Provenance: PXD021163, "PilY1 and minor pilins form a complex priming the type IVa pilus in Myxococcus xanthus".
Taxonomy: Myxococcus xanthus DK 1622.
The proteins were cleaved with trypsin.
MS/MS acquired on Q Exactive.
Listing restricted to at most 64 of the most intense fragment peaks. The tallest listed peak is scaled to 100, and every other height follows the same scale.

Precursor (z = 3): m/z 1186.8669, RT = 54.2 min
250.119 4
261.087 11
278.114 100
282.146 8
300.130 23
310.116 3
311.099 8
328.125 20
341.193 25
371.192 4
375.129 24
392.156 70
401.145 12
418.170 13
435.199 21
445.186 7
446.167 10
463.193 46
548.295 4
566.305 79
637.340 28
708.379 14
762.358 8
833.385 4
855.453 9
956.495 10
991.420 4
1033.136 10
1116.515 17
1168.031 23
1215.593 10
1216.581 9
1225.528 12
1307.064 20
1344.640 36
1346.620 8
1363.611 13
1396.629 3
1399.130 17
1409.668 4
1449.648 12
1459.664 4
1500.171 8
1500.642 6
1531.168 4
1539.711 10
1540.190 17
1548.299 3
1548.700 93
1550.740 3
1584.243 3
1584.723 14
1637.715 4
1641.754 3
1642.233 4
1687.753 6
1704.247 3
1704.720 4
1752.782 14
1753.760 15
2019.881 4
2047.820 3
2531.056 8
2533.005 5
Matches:
1. YNNAPTTALYDC[+57.0215]RPYAGGNN[+0.9840]EVC[+57.0215]TFAAPQHGK, probability 95%
Mods: carbamidomethylation on C12, deamidation on N20 and carbamidomethylation on C23
Chemical formula: C153H224N44O51S2
Calculated mass: 3557.5729 Da
Share of listed intensity explained: 78%
Backbone bonds with an ion: 21 of 31
Organism: Myxococcus xanthus
Precursor neutral mass: 3557.579 Da
Labelled peaks:
  250.119 a2
  261.087 b2-NH3
  278.114 b2
  300.130 internal NNA
  341.193 y3
  371.192 internal APTT
  375.129 b3-NH3
  392.156 b3
  435.199 a4
  445.186 b4-H2O
  446.167 b4-NH3
  463.193 b4
  566.305 y5
  637.340 y6
  708.379 y7
  833.385 b8
  855.453 y8
  956.495 y9
  1116.515 y10
  1168.031 y21++
  1215.593 y11
  1225.528 y22++
  1307.064 y23++
  1344.640 y12
  1363.611 y24++
  1399.130 y25++
  1449.648 y26++
  1459.664 y13
  1500.171 y27++
  1539.711 y28-H2O++
  1540.190 y28-NH3++
  1548.700 y28++
  1687.753 y16